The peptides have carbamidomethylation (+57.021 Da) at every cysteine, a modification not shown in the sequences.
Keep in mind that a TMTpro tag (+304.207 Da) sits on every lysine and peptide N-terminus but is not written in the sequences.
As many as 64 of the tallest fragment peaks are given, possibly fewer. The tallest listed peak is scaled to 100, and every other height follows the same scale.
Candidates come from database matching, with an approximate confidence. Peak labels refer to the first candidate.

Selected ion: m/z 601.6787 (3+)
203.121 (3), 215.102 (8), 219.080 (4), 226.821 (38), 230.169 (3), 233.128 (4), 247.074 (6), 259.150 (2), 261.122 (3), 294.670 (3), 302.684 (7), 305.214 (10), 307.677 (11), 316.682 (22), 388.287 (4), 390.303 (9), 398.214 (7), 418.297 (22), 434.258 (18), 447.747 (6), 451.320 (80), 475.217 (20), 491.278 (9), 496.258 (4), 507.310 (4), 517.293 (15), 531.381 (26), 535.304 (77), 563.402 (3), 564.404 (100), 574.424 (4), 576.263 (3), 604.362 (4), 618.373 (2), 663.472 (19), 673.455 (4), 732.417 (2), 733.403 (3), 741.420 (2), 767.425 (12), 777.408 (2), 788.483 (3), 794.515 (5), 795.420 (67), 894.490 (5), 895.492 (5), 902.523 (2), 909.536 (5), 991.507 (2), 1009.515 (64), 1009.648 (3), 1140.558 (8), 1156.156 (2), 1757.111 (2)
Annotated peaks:
- internal VD, 215.10
- internal DM-CO, 219.08
- internal PY-CO, 233.13
- internal DM, 247.07
- internal PY, 261.12
- cleaved tag, 305.21
- b1, 434.26
- y1, 451.32
- internal PYVD, 475.22
- a2, 507.31
- b2-H2O, 517.29
- b2, 535.30
- y2, 564.40
- a3, 604.36
- y3, 663.47
- a4, 767.43
- b4-H2O, 777.41
- y4, 794.52
- b4, 795.42
- b5, 894.49
- b5 isotope, 895.49
- y5, 909.54
- b6-H2O, 991.51
- b6, 1009.52
- b7, 1140.56
Candidate sequences:
#1 ETPYVDMVLK | 0.99
Elemental formula: C70[13C]14H137N13[15N]4O23S | Theoretical neutral mass: 1802.0145 Da | Mass error: -0.1 ppm | Share of listed intensity explained: 72% | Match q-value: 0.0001 | Species: Bdellovibrio bacteriovorus | Order not fixed by the main ion series: P3-Y4

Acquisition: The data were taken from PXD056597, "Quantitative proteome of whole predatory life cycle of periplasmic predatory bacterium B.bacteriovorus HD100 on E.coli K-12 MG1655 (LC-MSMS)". The sample derives from Bdellovibrio bacteriovorus HD100. Conditions of this sample: strain: HD100 and K-12 MG1655; material: cell pellet; genotype: wild type; medium: Ca/HEPES buffer. The protein sample was treated with trypsin for digestion. The instrument in this experiment was Orbitrap Fusion Lumos.